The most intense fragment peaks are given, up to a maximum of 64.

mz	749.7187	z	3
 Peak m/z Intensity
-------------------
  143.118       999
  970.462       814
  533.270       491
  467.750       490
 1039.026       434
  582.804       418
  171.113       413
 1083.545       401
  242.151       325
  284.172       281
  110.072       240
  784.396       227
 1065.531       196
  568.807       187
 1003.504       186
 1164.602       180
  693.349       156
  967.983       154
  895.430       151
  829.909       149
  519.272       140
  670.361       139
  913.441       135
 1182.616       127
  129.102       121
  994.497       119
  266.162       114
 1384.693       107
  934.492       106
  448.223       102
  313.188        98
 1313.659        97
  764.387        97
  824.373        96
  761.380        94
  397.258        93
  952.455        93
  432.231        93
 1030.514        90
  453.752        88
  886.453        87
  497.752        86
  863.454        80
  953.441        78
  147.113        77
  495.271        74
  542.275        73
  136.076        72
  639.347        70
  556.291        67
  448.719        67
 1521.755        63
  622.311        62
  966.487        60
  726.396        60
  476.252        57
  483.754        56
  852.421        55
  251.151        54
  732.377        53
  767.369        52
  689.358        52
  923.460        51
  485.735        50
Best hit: GIAAYLHHAMVLGENSGEIHK - 0.99
Elemental formula: C99H155N29O29S
Theoretical neutral mass: 2246.1266 Da
Error: +3.4 ppm
Intensity explained: 86%
Bonds covered: 16 of 20
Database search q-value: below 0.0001
Protein's organism: Methanococcus maripaludis
Precursor neutral mass: 2246.134 Da
Matched peaks: 143.12: a2 | 970.46: y9 | 533.27: b10^2 | 467.75: b9^2 | 1039.03: y19^2 | 582.80: b11^2 | 171.11: b2 | 1083.55: y10 | 242.15: b3 | 284.17: y2 | 110.07: imm H | 784.40: y7 | 1065.53: b10 | 1003.50: y18^2 | 1164.60: b11 | 967.98: y17^2 | 895.43: y8-H2O | 829.91: y15^2 | 913.44: y8 | 1182.62: y11 | 129.10: y1-H2O | 994.50: y18-H2O^2 | 266.16: y2-H2O | 1384.69: y13 | 934.49: b9 | 448.22: y8-H2O^2 | 313.19: b4 | 1313.66: y12 | 761.38: y14^2 | 397.26: y3 | 952.46: y9-H2O | 432.23: b8^2 | 1030.51: y19-NH3^2 | 886.45: y16^2 | 863.45: b8 | 953.44: y9-NH3 | 147.11: y1 | 542.28: y10^2 | 136.08: imm Y | 639.35: b12^2 | 1521.76: y14 | 726.40: b7 | 476.25: b5 | 852.42: b17-H2O^2 | 251.15: internal-LH | 732.38: b14^2 | 767.37: y7-NH3 | 485.74: y9^2

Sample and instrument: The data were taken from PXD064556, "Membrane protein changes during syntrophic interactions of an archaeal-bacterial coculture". Organisms in this study: Nitratidesulfovibrio vulgaris str. Hildenborough and Methanococcus maripaludis S2. The sample: treatment: monoculture; material: whole cells; medium: CCMA medium, anaerobic, 37 °C; time: stationary phase. For digestion, trypsin was used. Data were collected with HCD fragmentation on Orbitrap Exploris 480.